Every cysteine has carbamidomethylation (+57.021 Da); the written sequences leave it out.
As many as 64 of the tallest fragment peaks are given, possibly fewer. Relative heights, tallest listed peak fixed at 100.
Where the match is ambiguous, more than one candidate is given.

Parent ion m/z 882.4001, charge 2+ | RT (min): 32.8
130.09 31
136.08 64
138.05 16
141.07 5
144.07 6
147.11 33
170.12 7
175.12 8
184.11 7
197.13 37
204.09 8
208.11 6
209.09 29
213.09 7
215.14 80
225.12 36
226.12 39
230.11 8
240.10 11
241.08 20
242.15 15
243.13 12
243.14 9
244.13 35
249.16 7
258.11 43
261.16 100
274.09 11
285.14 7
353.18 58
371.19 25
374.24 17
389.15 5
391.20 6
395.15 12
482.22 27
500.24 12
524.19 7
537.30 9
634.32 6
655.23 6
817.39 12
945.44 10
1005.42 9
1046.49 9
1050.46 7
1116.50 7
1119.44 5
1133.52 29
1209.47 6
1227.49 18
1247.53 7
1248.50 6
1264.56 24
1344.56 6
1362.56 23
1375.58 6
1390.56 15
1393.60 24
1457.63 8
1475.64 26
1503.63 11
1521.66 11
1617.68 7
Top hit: no reliable match
Measured neutral mass: 1762.786 Da

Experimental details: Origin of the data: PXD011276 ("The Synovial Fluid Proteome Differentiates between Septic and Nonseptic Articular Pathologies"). Taxon: Equus caballus. The protease here was trypsin. Source instrument: Q Exactive.